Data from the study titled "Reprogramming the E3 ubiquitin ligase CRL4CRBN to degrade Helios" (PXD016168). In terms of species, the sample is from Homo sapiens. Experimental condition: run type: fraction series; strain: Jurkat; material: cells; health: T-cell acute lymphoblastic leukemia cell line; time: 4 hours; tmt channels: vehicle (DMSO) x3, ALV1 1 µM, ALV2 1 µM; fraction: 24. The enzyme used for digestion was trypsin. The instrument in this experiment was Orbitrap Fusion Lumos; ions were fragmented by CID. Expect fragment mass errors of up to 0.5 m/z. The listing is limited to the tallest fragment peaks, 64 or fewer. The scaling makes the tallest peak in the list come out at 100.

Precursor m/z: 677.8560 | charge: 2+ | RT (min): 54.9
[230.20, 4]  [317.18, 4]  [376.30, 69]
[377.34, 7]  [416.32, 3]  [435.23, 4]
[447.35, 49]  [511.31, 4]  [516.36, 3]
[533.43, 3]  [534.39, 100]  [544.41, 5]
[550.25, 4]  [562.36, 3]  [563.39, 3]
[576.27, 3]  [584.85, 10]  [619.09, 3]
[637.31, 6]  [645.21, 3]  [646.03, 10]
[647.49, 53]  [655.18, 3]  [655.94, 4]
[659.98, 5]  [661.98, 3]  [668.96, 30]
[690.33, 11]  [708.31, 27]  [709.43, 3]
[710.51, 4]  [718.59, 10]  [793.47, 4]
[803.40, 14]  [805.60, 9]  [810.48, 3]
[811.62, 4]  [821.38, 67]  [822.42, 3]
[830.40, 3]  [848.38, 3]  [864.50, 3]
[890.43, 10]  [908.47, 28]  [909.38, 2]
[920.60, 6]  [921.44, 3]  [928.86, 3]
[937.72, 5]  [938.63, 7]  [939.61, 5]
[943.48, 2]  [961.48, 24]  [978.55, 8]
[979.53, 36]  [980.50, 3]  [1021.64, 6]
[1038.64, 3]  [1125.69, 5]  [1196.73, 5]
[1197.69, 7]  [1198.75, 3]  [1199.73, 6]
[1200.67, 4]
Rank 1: DAFTDSAISAK[+229.1629] (very high, 99%)
Modified residues: a TMT 6/10/11-plex tag on K11
Monoisotopic mass: 1353.6979 Da
Mass error: -0.3 ppm
Bonds covered: 9 of 10
From protein: Ataxin-2 (ATXN2, Q99700)
Taxon: Homo sapiens
Neutral mass: 1353.697 Da
Order taken from the database: D1-A2
Assigned peaks: y1 = 376.30, y2 = 447.35, y3 = 534.39, y4 = 647.49, y5 = 718.59, y6 = 805.60, y7 = 920.60, y8 = 1021.64, y8²⁺ = 511.31, y9²⁺ = 584.85, b4 = 435.23, b5 = 550.25, b6 = 637.31, b7 = 708.31, b8 = 821.38, b9 = 908.47, b10 = 979.53, y3-H2O = 516.36, b7-H2O = 690.33, b8-H2O = 803.40, b9-H2O = 890.43, b10-H2O = 961.48, a8 = 793.47, precursor-H2O²⁺ = 668.96, y1 M+1 = 377.34, b7 M+1 = 709.43, b8 M+1 = 822.42, b9 M+1 = 909.38, y7 M+1 = 921.44, b10 M+1 = 980.50